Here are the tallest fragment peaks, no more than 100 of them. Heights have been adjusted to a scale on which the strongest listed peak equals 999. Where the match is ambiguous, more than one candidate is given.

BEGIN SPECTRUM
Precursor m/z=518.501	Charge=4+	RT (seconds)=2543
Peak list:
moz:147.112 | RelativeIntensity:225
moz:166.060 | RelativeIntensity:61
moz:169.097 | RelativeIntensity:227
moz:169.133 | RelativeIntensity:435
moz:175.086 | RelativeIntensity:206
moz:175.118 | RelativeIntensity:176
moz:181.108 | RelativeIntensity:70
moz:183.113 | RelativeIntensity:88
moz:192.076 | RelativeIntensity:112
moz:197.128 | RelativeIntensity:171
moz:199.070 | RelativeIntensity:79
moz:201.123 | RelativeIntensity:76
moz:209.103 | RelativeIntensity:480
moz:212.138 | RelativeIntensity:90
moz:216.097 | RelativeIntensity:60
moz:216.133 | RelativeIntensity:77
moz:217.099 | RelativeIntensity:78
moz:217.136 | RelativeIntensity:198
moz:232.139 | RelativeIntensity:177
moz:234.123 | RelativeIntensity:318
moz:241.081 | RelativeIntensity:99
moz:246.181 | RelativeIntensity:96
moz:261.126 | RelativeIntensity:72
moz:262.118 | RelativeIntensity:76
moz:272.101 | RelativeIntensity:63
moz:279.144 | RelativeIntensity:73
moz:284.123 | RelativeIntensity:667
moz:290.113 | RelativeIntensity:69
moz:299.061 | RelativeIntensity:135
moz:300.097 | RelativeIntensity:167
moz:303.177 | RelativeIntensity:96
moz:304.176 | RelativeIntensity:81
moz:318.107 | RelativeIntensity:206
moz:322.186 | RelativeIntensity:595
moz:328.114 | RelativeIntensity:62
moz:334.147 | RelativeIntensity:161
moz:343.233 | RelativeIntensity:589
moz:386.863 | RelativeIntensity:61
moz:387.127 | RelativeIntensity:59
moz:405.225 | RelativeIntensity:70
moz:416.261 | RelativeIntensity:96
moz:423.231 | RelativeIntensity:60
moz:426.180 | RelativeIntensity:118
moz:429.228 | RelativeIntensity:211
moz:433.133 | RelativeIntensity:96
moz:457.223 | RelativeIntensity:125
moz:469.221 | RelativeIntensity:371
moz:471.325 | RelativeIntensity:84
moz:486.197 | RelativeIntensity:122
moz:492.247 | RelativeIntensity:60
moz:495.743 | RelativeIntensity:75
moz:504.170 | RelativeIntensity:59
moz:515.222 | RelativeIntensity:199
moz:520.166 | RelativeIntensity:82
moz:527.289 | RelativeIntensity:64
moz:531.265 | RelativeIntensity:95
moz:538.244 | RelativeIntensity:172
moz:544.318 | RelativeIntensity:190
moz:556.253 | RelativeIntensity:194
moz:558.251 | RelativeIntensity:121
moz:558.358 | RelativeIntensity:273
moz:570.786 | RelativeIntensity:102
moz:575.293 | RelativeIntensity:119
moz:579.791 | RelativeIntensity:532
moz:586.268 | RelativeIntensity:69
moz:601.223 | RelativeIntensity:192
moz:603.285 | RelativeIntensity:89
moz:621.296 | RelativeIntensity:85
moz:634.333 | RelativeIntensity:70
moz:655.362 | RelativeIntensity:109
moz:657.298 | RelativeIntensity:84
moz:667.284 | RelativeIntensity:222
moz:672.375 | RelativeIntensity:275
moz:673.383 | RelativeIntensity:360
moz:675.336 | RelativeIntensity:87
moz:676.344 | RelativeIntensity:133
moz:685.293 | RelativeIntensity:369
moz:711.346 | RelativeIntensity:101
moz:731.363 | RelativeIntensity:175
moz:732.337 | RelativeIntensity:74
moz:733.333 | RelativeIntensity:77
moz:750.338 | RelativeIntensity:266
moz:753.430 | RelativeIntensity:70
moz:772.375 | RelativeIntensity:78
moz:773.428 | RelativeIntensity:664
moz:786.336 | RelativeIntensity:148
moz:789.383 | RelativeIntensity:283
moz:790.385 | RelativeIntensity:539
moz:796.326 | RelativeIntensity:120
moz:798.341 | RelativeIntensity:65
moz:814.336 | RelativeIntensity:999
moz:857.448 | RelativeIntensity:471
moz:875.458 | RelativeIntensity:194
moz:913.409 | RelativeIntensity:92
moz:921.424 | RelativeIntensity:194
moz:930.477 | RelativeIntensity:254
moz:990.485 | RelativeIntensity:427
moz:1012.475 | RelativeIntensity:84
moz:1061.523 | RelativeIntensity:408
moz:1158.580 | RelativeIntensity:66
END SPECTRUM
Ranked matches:
1. AHLM(+15.99)SEEVPADW(+15.99)DSKPVK (confidence 90%)
Mods: oxidation on M4 and oxidation on W12 | Chemical formula: C90H139N23O31S | Monoisotopic mass: 2069.9728 Da | Explained intensity: 61% | Bonds covered: 16 of 17 | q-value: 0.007 | Protein's organism: Mytilus edulis | Observed mass: 2069.975 Da | Order not fixed by the main ion series: A1-H2
Ion assignments: b7 814.336; internal PAD 284.123; b3 322.186; y3 343.233; y10^2 579.791; b2 209.103; y7-H2O 857.448; internal VP-CO 169.133; y8 990.485; y9 1061.523; b4 469.221; b6 685.293; y6 673.383; y5 558.358; b7-CH4SO 750.338; internal PA 169.097; y1 147.112; b6-H2O 667.284; y7-H2O^2 429.228; internal DW(+15.99) 318.107; b5 556.253; y7 875.458; internal PADW(+15.99)D 601.223; b5-H2O 538.244; internal VP 197.128; b6-H2O^2 334.147; a7 786.336; internal PADW(+15.99) 486.197; b7-H2O 796.326; y10-H2O^2 570.786; internal DW(+15.99)D 433.133; y2 246.181; y9^2 531.265; b8 913.409; b6-CH4SO 621.296; a6 657.298; y4 471.325; internal DW(+15.99)DS 520.166; b3-H2O 304.176; internal SK 216.133; y8^2 495.743; internal LM(+15.99) 261.126; b4-CH4SO 405.225; a2 181.108; internal DW(+15.99)-CO 290.113; y10 1158.580; y10^3 386.863; internal ADW(+15.99)D 504.170

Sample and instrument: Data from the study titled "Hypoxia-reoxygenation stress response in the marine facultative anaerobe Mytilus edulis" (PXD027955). The sample comes from Mytilus edulis. The protease here was trypsin. The instrument was Q Exactive.